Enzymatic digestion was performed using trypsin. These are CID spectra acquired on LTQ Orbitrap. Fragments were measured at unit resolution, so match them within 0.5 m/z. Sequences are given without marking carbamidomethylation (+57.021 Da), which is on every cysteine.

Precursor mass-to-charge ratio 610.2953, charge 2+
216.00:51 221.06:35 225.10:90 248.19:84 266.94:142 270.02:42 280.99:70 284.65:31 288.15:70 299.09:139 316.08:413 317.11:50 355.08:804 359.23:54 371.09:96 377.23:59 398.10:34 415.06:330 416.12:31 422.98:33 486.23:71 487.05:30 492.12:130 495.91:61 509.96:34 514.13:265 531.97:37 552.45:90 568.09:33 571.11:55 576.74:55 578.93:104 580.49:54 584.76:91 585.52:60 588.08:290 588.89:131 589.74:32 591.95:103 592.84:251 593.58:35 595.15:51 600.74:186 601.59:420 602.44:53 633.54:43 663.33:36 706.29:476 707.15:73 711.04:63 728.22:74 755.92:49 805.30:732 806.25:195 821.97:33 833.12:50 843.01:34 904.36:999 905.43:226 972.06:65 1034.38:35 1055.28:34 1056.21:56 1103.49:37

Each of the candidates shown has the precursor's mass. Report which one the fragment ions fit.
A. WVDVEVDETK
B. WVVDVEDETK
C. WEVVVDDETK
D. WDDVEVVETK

Final answer: C, WEVVVDDETK.

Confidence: near certain, 99%
Annotated peaks: {"248.19": "y2", "377.23": "y3", "492.12": "y4", "706.29": "y6", "805.30": "y7", "904.36": "y8", "316.08": "b2", "415.06": "b3", "514.13": "b4", "728.22": "b6", "595.15": "b5-H2O", "1055.28": "b9-H2O", "288.15": "a2", "486.23": "a4", "601.59": "prec-H2O^2+", "416.12": "b3 iso1", "707.15": "y6 iso1", "806.25": "y7 iso1", "905.43": "y8 iso1"}